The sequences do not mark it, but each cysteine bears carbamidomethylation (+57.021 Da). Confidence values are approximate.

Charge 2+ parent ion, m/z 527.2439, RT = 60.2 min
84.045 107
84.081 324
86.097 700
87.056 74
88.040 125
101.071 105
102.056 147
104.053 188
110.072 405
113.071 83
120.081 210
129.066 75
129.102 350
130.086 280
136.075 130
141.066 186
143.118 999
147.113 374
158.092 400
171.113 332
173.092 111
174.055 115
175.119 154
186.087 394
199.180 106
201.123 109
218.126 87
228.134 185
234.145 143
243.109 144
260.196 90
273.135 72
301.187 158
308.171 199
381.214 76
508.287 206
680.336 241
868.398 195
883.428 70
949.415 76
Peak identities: y1 = 175.12, y4 = 508.29, y6 = 680.34, y8 = 868.40, b2 = 186.09, b3 = 243.11, a1 = 87.06, a2 = 158.09, Imm-D = 88.04, Imm-M = 104.05, Imm-F = 120.08
Ranking:
1) NAGMGDFVSR (99%)
Mods: none
Theoretical neutral mass: 1052.4709 Da
Precursor mass error: +2.2 ppm
Intensity explained: 27%
Organism: Caenorhabditis elegans
Order taken from the database: N1-A2, G5-D6, F7-S9

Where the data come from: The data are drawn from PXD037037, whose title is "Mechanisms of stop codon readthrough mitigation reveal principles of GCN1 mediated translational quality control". Species in the dataset: Caenorhabditis elegans and Homo sapiens. The digest was prepared with trypsin. The mass spectrometer used was Q Exactive HF, with HCD as the fragmentation method.